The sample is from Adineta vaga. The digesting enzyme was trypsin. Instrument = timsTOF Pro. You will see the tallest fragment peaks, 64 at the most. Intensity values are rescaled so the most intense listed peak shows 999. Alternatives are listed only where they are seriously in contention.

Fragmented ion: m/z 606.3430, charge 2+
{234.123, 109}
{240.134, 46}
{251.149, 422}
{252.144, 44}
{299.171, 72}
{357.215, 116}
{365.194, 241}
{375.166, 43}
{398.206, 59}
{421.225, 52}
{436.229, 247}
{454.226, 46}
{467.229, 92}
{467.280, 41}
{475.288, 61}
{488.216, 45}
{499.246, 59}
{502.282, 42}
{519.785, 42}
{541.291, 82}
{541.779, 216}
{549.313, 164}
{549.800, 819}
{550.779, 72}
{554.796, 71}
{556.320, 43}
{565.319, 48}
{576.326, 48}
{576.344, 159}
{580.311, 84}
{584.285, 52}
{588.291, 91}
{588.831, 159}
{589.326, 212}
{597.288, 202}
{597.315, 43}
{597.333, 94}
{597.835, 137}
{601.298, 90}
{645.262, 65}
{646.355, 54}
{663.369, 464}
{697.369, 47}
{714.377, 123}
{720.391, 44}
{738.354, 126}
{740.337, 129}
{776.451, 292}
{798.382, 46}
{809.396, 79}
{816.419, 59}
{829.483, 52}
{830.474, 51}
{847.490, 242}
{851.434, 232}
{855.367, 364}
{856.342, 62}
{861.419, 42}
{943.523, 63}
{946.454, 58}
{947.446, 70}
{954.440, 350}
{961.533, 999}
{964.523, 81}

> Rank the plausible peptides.
1. LHNAISTNLTK	99%

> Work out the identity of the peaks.
- 475.288: y4
- 663.369: y6
- 776.451: y7
- 847.490: y8
- 961.533: y9
- 549.800: y10++
- 251.149: b2
- 365.194: b3
- 436.229: b4
- 549.313: b5
- 851.434: b8
- 964.523: b9
- 829.483: y8-H2O
- 943.523: y9-H2O
- 541.291: y10-NH3++
- 597.333: precursor-H2O++
- 597.835: precursor-NH3++
- 299.171: internal NAI

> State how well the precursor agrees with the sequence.
The computed m/z is 606.3408; the error is therefore +3.7 ppm.